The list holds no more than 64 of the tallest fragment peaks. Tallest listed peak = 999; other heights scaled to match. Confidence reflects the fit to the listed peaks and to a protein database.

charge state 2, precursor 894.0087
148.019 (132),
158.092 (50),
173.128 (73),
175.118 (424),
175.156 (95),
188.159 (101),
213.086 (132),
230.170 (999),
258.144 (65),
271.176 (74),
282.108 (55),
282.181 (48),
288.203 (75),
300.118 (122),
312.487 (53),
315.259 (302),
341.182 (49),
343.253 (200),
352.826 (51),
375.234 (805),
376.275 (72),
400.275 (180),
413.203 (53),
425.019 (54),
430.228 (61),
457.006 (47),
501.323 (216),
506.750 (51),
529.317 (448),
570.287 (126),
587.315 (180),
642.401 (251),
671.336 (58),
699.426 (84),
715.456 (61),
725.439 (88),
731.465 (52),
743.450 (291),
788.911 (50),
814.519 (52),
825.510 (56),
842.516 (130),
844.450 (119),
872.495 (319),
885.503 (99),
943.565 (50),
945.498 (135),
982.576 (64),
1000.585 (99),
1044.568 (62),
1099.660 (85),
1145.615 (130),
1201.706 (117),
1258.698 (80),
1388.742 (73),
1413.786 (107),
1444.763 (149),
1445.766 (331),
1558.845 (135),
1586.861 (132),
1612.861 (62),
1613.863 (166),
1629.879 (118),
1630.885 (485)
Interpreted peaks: whole tag at 230.170; y3 at 375.234; b3 at 529.317; y1 at 175.118; a1 at 315.259; b5 at 743.450; b4 at 642.401; a3 at 501.323; b1 at 343.253; y5 at 587.315; b2 at 400.275; y14 at 1444.763; y9 at 945.498; PD internal at 213.086; b6 at 842.516; y11 at 1145.615; y5-NH3 at 570.287; PDS internal at 300.118; y8 at 844.450; b8 at 1000.585; b5-H2O at 725.439; b9 at 1099.660; y12 at 1258.698; y2 at 288.203; y2-NH3 at 271.176; VTG internal at 258.144; b8-H2O at 982.576; y10 at 1044.568; a5 at 715.456; y6-NH3 at 671.336; PDS-H2O internal at 282.108; VTPD internal at 413.203; a6 at 814.519; b7 at 943.565; y1-NH3 at 158.092
ID: (+229.16)-LGELTVTGVTPDSLR
Est. probability: 0.99
Modifications: a TMT 6/10/11-plex tag on the N-terminus
Formula: C75[13C]4H136N19[15N]O26
Calculated monoisotopic mass: 1786.0039 Da
Precursor mass error: -0.6 ppm
Intensity explained: 66%
Backbone bonds with an ion: 13 of 14
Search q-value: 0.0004
Observed mass: 1786.003 Da
Stretches of unproven order: P11-D12

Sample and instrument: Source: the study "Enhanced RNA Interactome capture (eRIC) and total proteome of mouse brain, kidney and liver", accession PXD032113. The sample was taken from Mus musculus. Ex vivo enhanced RNA interactome capture (eRIC) was used to define the RNA-bound proteomes of mouse brain, kidney and liver, comparing UV-crosslinked organ cryosections with non-crosslinked controls and with the total proteome input. Sample conditions: strain: C57BL/6J; genotype: wild type. Proteins were proteolysed with trypsin. MS instrument: Orbitrap Fusion Lumos.